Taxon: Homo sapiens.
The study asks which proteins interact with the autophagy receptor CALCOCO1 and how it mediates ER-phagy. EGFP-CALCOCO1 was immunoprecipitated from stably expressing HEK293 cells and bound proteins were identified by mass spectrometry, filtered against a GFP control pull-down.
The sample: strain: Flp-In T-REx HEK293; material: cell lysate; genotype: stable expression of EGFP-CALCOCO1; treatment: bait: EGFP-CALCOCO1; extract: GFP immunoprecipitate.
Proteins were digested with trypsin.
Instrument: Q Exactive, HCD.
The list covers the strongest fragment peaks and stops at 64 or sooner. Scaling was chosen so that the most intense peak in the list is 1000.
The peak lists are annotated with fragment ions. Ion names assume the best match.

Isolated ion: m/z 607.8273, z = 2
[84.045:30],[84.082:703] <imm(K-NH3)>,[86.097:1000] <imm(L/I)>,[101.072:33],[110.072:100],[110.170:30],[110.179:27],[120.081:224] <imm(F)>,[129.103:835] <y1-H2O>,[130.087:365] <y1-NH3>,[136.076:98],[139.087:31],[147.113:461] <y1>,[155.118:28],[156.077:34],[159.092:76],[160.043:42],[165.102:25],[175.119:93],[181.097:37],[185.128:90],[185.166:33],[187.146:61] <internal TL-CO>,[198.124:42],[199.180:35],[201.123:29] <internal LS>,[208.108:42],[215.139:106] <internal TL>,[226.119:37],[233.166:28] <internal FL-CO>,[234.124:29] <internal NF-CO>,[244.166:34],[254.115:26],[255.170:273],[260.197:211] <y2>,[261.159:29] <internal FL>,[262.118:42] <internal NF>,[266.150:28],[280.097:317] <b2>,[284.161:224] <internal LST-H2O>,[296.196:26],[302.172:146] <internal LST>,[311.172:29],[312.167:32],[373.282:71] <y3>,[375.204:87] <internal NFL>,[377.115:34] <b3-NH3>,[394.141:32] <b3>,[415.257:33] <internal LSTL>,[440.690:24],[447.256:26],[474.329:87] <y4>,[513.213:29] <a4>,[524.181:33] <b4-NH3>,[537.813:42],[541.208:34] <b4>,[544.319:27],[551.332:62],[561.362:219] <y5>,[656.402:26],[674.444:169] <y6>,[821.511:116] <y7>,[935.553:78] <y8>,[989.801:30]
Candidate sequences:
1) C[+47.9847]KNFLSTLIK (confidence 0.85)
Mods: trioxidation on C1
Theoretical neutral mass: 1213.6377 Da
Mass error: +2.0 ppm
Backbone bonds with an ion: 8 of 9
Species: Homo sapiens
Measured neutral mass: 1213.640 Da
Order not shown by the fragments: C1-K2